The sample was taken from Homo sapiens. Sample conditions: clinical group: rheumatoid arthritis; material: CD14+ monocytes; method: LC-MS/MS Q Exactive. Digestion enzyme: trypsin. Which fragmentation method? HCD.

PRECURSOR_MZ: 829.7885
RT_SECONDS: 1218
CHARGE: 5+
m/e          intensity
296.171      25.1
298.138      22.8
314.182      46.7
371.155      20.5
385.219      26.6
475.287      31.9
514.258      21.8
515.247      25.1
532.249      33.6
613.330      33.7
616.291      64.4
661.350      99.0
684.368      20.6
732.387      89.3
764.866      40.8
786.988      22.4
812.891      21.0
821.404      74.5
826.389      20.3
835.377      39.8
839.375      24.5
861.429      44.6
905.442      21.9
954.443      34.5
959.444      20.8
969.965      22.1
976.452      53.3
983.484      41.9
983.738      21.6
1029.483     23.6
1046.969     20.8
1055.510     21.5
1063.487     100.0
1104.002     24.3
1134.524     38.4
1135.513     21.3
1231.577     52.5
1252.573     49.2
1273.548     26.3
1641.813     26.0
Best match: GKQAEVANQETKEDLPAENGETKTEESPASDEAGEKEAK (prob. 0.99)
Mods: none; Molecular formula: C169H274N48O73; Calculated monoisotopic mass: 4143.9204 Da; Share of listed intensity explained: 84%; Backbone bonds with an ion: 20 of 38; From protein: Non-histone chromosomal protein HMG-14 (HMGN1, P05114); Organism: Homo sapiens; Observed mass: 4143.906 Da; Stretches of unproven order: G1-Q3, N8-E10, T11-D14, P16-A17, G20-K23, T24-S27, G34-E35, K36-K39
Fragment assignments: 1063.487 = y10, 661.350 = y6, 732.387 = y7, 821.404 = b15^2, 616.291 = y12^2, 976.452 = y9, 1231.577 = y12, 1252.573 = y24^2, 314.182 = b3, 861.429 = y8, 764.866 = b14^2, 835.377 = y24^3, 1134.524 = y11, 613.330 = b6, 532.249 = y10^2, 475.287 = y4, 385.219 = b4, 1641.813 = b15, 296.171 = b3-18, 839.375 = y16^2, 1104.002 = y21^2, 298.138 = internal PAE, 969.965 = b18^2, 905.442 = b17^2, 514.258 = b5, 1055.510 = b10, 812.891 = b15-17^2, 1046.969 = y20^2, 684.368 = b7, 371.155 = internal PASD, 826.389 = prec-17^5